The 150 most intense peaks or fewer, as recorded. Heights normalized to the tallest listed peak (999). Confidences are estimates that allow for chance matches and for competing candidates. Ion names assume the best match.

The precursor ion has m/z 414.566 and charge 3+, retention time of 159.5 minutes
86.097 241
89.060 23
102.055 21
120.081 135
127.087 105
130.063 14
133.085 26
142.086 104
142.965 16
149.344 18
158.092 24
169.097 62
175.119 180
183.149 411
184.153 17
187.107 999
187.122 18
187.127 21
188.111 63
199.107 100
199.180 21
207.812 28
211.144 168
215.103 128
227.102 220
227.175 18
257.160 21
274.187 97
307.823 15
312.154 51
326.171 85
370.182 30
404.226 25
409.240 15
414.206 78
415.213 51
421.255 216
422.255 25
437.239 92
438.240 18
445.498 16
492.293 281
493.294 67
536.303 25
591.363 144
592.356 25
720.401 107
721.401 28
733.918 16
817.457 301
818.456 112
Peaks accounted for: [(86.097, "imm L/I"), (102.055, "imm E"), (120.081, "imm F"), (158.092, "y1-NH3+"), (175.119, "y1+"), (183.149, "int PL-CO"), (184.153, "int PL-CO 13C"), (187.107, "a2+"), (188.111, "a2+ 13C"), (199.107, "int PE-CO"), (211.144, "int PL"), (215.103, "b2+"), (227.102, "int PE"), (257.160, "y2-NH3+"), (274.187, "y2+"), (312.154, "b3+"), (326.171, "int PEV"), (404.226, "y3-NH3+"), (421.255, "y3+"), (422.255, "y3+ 13C"), (437.239, "int PLPE"), (438.240, "int PLPE 13C"), (492.293, "y4+"), (493.294, "y4+ 13C"), (591.363, "y5+"), (720.401, "y6+"), (721.401, "y6+ 13C"), (817.457, "y7+"), (818.456, "y7+ 13C")]
Top candidate: DVPLPEVAFVR, 99%
PTMs: none; Formula: C58H92N14O16; Monoisotopic mass: 1240.6816 Da; Matched intensity: 85%; Backbone bonds with an ion: 9 of 10; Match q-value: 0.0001; Protein: Cytochrome c oxidase subunit 4 isoform 1, mitochondrial (LOC100222254, A0A674HPN4); Position in protein: 338-348; Protein's organism: Taeniopygia guttata; Residues whose order the peaks leave open: D1-V2

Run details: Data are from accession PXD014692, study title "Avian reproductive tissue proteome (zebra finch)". Species: Taeniopygia guttata. The study characterises the germline-restricted chromosome (GRC) of the zebra finch and tests whether GRC-linked gene paralogs are translated. Testes from seven males and ovaries from two females were analysed by gel-fractionated shotgun proteomics, searching for peptides specific to GRC-linked versus autosomal paralogs. The sample: run type: fraction series; extract: RIPA buffer protein extract, SDS-PAGE in-gel tryptic digest. The peptides come from proteins digested with trypsin. Fragmentation: HCD; instrument: Q Exactive.